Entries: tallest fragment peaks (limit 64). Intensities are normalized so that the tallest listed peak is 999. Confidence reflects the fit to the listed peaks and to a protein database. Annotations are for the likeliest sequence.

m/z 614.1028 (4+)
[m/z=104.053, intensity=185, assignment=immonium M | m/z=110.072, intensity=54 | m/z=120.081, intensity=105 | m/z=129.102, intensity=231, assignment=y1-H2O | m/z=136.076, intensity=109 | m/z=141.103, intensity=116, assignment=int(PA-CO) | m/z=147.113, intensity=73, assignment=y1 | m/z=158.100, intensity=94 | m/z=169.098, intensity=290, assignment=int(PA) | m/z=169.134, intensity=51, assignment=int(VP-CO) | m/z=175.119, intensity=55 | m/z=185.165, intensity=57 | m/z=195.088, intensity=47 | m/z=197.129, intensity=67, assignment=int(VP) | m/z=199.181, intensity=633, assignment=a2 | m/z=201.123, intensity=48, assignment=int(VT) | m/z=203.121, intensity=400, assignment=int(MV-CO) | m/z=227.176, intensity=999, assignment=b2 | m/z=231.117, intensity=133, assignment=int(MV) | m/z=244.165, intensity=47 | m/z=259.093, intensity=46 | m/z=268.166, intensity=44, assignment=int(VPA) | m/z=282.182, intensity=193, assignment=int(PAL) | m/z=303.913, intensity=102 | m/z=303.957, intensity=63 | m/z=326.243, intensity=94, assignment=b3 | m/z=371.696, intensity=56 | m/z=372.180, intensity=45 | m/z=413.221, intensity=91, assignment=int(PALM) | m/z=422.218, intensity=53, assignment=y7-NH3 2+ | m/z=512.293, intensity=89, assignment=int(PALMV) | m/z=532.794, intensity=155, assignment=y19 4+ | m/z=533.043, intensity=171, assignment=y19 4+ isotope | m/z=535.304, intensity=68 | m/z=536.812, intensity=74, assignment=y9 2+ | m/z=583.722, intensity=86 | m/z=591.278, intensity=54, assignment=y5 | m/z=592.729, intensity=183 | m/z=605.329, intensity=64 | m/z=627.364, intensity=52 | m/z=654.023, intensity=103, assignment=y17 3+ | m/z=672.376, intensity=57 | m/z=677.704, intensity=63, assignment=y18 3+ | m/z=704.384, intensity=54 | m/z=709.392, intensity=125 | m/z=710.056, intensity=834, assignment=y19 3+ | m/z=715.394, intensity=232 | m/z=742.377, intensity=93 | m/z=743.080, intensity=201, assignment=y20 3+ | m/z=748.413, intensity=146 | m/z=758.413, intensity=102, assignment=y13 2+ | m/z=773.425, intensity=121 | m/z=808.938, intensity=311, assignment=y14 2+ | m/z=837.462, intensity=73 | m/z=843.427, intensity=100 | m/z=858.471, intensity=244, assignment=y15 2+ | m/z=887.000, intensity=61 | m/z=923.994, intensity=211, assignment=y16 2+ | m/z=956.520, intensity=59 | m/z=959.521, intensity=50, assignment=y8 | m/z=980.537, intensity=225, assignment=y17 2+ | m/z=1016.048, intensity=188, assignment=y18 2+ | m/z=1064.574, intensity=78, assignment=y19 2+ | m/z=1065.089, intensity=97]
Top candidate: ILVPALMVTAEKDIVLRPEMSK (0.99)
Chemical formula: C110H193N27O31S2
Monoisotopic mass: 2452.3797 Da
Error: +1.0 ppm
Explained intensity: 73%
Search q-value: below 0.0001
Source protein: Bifunctional epoxide hydrolase 2 (Ephx2, P34914)
Organism: Mus musculus
Order not shown by the fragments: A10-D13, V15-R17, P18-S21

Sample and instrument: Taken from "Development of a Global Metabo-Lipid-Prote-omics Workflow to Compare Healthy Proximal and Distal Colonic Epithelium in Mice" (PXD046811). The sample was prepared from Mus musculus. The sample: genotype: wild type; health: healthy. The proteins underwent trypsin digestion. Which instrument and fragmentation? Q Exactive HF-X and HCD.